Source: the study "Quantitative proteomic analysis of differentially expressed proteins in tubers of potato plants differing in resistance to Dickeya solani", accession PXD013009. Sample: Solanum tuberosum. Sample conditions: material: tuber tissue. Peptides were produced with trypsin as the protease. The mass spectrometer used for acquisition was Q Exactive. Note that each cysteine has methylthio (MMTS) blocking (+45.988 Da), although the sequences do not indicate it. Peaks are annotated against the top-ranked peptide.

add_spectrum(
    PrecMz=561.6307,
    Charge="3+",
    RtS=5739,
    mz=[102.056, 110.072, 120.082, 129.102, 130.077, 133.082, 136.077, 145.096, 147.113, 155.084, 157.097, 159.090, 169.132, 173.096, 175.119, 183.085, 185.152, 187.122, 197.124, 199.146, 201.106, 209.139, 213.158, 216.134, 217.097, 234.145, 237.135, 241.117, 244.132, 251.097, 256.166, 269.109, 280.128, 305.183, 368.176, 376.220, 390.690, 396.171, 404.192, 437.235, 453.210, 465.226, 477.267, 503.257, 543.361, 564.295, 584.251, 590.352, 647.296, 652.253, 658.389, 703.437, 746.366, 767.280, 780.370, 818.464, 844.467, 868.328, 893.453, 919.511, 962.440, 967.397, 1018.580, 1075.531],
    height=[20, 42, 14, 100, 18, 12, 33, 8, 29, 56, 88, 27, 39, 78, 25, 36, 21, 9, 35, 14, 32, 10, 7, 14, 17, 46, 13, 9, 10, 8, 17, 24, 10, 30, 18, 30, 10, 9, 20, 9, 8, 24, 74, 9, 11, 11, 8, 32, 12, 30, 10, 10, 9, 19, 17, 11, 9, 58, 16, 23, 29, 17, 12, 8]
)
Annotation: 147.113: y1; 234.145: y2; 305.183: y3; 376.220: y4; 477.267: y5; 590.352: y6; 703.437: y7; 818.464: y8; 919.511: y9; 1018.580: y10; 129.102: y1-H2O; 216.134: y2-H2O; 280.128: b3-H2O; 647.296: b6-H2O; 746.366: b7-H2O; 962.440: b9-H2O; 1075.531: b10-H2O; 102.056: a1; 244.132: int(TAA); 368.176: int(VMH); 453.210: int(HVTD); 465.226: int(PVMH); 564.295: int(PVMHV); 110.072: Imm-H
Candidate: EAPVMHVTDLLTAASK
Probability correct: 99%
Competing matches: -
Chemical formula: C73H123N19O24S; Explained intensity: 40%; Bond coverage: 10 of 15; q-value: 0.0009; Neutral mass: 1681.870 Da; Order taken from the database: E1-H6